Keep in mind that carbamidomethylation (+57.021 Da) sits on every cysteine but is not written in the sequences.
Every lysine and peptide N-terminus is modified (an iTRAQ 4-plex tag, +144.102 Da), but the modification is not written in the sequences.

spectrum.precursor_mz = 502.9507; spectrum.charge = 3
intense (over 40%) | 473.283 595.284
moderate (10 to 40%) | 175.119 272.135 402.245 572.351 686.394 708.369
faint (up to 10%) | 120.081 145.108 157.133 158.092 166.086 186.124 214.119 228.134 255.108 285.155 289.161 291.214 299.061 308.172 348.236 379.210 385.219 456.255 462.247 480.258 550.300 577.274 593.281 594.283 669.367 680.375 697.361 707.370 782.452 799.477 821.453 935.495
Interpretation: YATDLLNVALNR
Posterior probability: 0.99
Modifications: only the fixed ones; Molecular formula: C64[13C]3H111N18[15N]O20; Theoretical neutral mass: 1505.8324 Da; Mass error: -1.4 ppm; Matched intensity: 91%; Bond coverage: 11 of 11; Source protein: 3-keto-steroid reductase/17-beta-hydroxysteroid dehydrogenase 7 (Hsd17b7, O88736); Position in protein: 198-209; Species: Mus musculus; Measured neutral mass: 1505.830 Da
Ions assigned:
* 595.284 = b4
* 473.283 = y4
* 708.369 = b5
* 686.394 = y6
* 402.245 = y3
* 572.351 = y5
* 175.119 = y1
* 272.135 = y2-17
* 669.367 = y6-17
* 821.453 = b6
* 308.172 = b1
* 186.124 = internal NV-28
* 289.161 = y2
* 680.375 = a5
* 228.134 = internal LN
* 480.258 = b3
* 935.495 = b7
* 462.247 = b3-18
* 577.274 = b4-18
* 214.119 = internal NV
* 379.210 = b2
* 385.219 = y3-17
* 456.255 = y4-17
* 782.452 = y7-17
* 285.155 = internal NVA
* 145.108 = tag ion
* 158.092 = y1-17
* 799.477 = y7

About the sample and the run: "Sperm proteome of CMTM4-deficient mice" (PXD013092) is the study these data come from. The sample is from Mus musculus. Recorded for this sample: material: sperm; itraq mix: Cmtm4 knockout and wild type. The protein sample was treated with trypsin for digestion. Data were collected on Q Exactive.